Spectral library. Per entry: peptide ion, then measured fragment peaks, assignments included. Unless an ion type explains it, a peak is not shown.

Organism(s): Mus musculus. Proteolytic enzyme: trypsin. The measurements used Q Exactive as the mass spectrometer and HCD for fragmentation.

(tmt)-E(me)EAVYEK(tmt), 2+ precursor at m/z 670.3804
136.076 6 immonium Y
230.171 100 cleaved tag
345.234 17 a1
373.229 28 b1
376.276 57 y1
474.277 13 a2
502.272 47 b2
505.319 16 y2
545.314 6 a3
573.309 46 b3
644.382 8 a4
668.383 29 y3
672.378 32 b4
767.451 8 y4
835.442 13 b5
838.490 12 y5
964.482 9 b6
967.533 8 y6
Est. probability: 0.90

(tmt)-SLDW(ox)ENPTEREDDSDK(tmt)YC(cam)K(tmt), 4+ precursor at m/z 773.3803
230.170 100 cleaved tag
317.202 16 b1
376.276 38 y1
430.286 11 b2
528.818 46 y4(2+)
536.307 12 y2
545.314 74 b3
629.847 31 y6(2+)
687.361 9 y7(2+)
699.370 8 y3
739.031 8 y14(3+)
739.366 14 y14(3+) M+1
747.387 8 b4
849.394 7 y16(3+)
859.398 9 b12(2+)
859.899 10 b12(2+) M+1
876.432 12 b5
916.910 16 b13(2+)
990.474 13 b6
1017.941 9 b15(2+)
Est. probability: 0.90

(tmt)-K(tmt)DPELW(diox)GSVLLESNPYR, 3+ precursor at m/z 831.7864
136.076 6 immonium Y
175.119 10 y1
230.171 27 cleaved tag
294.218 5 b1(2+)
320.174 6 y2-H2O
351.732 100 b2(2+)
418.209 9 y3-NH3
435.236 5 y3
464.780 15 b4(2+)
521.323 4 b5(2+)
630.356 4 b6(2+)
630.858 5 b6(2+) M+1
636.312 14 y5
658.867 6 b7(2+)
693.378 8 b8-H2O(2+)
702.383 11 b8(2+)
702.456 15 b2
702.884 11 b8(2+) M+1
751.918 5 b9(2+)
765.353 6 y6
878.438 8 y7
991.522 8 y8
1234.650 4 y11
1791.898 4 y15
Est. probability: 0.90

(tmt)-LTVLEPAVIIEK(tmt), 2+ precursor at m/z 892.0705
141.103 3 int PA-CO
169.097 9 int PA
230.171 100 cleaved tag
268.166 10 int PAV
315.260 23 a1
343.255 37 b1
376.276 39 y1
381.250 5 int PAVI
416.308 6 a2
426.292 9 b2-H2O
444.303 40 b2
487.310 4 y2-H2O
505.319 17 y2
515.376 12 a3
525.363 9 b3-H2O
543.371 36 b3
618.403 17 y3
628.464 4 a4
656.455 32 b4
731.489 13 y4
757.501 6 a5
785.499 27 b5
998.646 30 y7
1240.766 4 y9
Est. probability: 0.99

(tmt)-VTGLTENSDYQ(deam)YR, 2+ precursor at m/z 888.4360
112.087 3 immonium R-NH3
136.076 29 immonium Y
158.093 12 y1-NH3
175.119 24 y1
230.170 100 cleaved tag
279.098 3 int DY
293.114 4 int YQ(deam)
301.244 31 a1
321.156 13 y2-NH3
329.239 35 b1
338.182 52 y2
430.287 13 b2
487.308 18 b3
572.398 8 a4
600.393 13 b4
630.289 39 y4
701.439 8 b5
830.482 6 b6
879.929 5 precursor-NH3(2+)
944.522 4 b7
946.388 5 y7
1146.584 12 b9
1176.479 3 y9
1346.581 4 y11
1347.587 4 y11 M+1
1447.634 7 y12
Est. probability: 0.98